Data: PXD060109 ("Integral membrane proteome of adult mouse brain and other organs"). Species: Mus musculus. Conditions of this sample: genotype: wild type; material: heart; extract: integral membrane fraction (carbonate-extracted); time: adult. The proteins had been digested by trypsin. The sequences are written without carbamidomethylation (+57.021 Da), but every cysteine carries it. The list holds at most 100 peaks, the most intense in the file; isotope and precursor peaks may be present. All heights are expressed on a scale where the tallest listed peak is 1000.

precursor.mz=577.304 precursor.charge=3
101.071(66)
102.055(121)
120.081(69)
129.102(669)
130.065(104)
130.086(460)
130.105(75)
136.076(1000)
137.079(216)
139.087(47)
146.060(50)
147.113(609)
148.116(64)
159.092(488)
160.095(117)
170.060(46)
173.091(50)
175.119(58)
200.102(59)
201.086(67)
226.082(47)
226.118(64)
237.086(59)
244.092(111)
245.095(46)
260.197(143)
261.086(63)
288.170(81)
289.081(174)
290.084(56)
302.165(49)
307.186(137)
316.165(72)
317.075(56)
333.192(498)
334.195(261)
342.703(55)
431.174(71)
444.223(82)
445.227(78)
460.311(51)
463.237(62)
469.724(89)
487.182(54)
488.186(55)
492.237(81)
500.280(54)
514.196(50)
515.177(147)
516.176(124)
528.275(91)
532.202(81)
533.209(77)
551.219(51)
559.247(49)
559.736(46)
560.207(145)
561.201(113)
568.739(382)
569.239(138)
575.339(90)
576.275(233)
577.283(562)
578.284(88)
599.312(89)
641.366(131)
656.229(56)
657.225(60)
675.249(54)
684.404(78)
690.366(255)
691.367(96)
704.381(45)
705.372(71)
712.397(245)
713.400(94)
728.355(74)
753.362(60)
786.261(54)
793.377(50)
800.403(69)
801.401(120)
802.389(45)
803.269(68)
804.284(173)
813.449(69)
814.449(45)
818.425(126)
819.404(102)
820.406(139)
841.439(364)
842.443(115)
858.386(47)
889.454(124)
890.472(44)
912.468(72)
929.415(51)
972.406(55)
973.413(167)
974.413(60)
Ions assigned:
m/z 147.113: y1 +K
m/z 260.197: y2 +L
m/z 460.311: y4 +SI
m/z 575.339: y5 +D
m/z 288.170: y5^2
m/z 690.366: y6 +D
m/z 818.425: y7 +Q
m/z 889.454: y8 +A
m/z 528.275: b4
m/z 641.366: b5 +L
m/z 712.397: b6 +A
m/z 841.439: b7 +E
m/z 912.468: b8 +A
m/z 129.102: y1-H2O
m/z 130.086: y1-NH3
m/z 800.403: y7-H2O
m/z 801.401: y7-NH3
m/z 500.280: a4
m/z 684.404: a6
m/z 813.449: a7
m/z 431.174: int. DDSI
m/z 101.071: Q immonium
m/z 102.055: E immonium
m/z 130.105: y1-H2O+i
m/z 148.116: y1+i
m/z 691.367: y6+i
m/z 713.400: b6+i
m/z 814.449: a7+i
m/z 842.443: b7+i
Peptide call: IERELAEAQDDSILK, probability 99%
Mods: none; Theoretical neutral mass: 1728.8894 Da; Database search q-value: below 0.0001; Protein: ATP synthase F(0) complex subunit e, mitochondrial (Atp5me, Q06185); Residues: 57-71; Taxon: Mus musculus